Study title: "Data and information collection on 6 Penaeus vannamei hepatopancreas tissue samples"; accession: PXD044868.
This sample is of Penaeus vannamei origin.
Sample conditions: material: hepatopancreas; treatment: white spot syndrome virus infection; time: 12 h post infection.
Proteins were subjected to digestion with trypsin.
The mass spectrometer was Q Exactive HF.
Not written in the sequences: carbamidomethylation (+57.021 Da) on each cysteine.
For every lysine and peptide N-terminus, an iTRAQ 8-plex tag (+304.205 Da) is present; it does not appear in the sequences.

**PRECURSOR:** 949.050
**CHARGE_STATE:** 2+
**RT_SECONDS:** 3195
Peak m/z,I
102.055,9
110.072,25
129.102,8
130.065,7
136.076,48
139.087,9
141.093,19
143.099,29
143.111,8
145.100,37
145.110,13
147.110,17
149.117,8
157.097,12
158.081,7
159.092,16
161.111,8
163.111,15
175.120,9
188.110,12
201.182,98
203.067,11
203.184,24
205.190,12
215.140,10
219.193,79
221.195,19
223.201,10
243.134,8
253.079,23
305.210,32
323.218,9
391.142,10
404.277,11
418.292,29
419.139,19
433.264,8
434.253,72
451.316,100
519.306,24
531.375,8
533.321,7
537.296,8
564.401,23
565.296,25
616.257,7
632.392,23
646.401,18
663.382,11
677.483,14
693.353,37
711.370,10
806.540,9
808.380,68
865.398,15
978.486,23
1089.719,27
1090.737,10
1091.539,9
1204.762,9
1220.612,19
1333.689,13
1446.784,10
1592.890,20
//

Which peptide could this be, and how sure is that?
EMQDGILELIK
Est. probability: 99%

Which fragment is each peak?
y(1) at 451.32, y(2) at 564.40, y(3) at 677.48, y(4) at 806.54, y(7) at 1089.72, y(8) at 1204.76, b(1) at 434.25, b(2) at 565.30, b(3) at 693.35, b(4) at 808.38, b(5) at 865.40, b(6) at 978.49, b(8) at 1220.61, b(9) at 1333.69, b(10) at 1446.78, a(2) at 537.30, immonium E at 102.06, cleaved tag at 305.21

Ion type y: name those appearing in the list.
y1, y2, y3, y4, y7 and y8.

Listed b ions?
b1, b2, b3, b4, b5, b6, b8, b9 and b10.

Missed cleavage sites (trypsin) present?
No missed cleavages.